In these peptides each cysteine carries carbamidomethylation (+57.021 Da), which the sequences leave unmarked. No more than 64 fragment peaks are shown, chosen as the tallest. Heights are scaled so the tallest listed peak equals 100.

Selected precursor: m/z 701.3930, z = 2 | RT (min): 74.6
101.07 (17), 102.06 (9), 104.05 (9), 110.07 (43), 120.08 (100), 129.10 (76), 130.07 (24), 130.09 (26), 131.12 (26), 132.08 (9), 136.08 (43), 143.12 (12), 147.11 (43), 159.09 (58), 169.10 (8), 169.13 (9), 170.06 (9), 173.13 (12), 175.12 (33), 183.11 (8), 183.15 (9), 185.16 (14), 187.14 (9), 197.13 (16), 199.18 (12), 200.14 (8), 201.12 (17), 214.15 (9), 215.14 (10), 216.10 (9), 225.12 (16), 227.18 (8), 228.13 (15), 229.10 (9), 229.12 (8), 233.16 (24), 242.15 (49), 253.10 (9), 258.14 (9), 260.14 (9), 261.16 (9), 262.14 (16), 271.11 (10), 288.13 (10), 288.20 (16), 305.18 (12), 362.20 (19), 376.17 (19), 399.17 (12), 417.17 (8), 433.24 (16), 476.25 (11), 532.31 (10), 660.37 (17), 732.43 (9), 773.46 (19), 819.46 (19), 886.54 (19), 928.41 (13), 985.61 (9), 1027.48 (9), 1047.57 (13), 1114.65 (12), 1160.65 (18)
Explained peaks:
147.11 → y_1
362.20 → y_3
433.24 → y_4
660.37 → y_6
773.46 → y_7
886.54 → y_8
985.61 → y_9
1114.65 → y_10
288.13 → b_2
417.17 → b_3
129.10 → y_1-H2O
130.09 → y_1-NH3
258.14 → y_2-NH3
399.17 → b_3-H2O
260.14 → a_2
101.07 → imm. Q
102.06 → imm. E
159.09 → imm. W
Candidate: WTEVLLNIASQK
Probability correct: 99%
Could also be: none
Elemental formula: C64H104N16O19; Error: +3.6 ppm; Explained intensity: 33%; Bond coverage: 8 of 11; Precursor neutral mass: 1400.771 Da

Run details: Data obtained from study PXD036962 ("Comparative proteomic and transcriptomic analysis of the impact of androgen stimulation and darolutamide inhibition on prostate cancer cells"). The material is from Homo sapiens. Conditions of this sample: strain: VCaP; material: prostate cancer cell line. Digestion protease: trypsin. Fragmentation was carried out by HCD, with Q Exactive Plus as the instrument.